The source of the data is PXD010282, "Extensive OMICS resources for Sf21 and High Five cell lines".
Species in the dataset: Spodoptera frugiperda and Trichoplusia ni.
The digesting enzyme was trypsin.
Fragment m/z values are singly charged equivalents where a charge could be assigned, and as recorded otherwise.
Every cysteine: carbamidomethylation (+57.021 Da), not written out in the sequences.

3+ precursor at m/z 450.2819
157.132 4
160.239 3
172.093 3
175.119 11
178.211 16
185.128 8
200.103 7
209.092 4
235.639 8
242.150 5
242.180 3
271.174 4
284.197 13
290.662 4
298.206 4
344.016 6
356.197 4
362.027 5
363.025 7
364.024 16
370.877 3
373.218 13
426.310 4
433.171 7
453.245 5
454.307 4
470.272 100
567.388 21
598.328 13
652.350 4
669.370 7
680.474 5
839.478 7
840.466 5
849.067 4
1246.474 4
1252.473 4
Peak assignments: a2 at 157.132; y1 at 175.119; b2 at 185.128; int(AQ) at 200.103; y4(2+) at 235.639; int(GLA) at 242.150; b3 at 284.197; y5-H2O(2+) at 290.662; y3-NH3 at 356.197; y3 at 373.218; y4-NH3 at 453.245; y4 at 470.272; b6 at 567.388; y5 at 598.328; y6-NH3 at 652.350; y6 at 669.370; b7 at 680.474; y8 at 839.478
Peptide: LAVLLGLAQPPTR
Match confidence: almost certain, 99%
Calculated mass: 1347.8238 Da | Mass error: +0.0 ppm | Intensity explained: 69% | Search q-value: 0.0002 | Observed mass: 1347.824 Da | Residues whose order the peaks leave open: L1-A2, P11-T12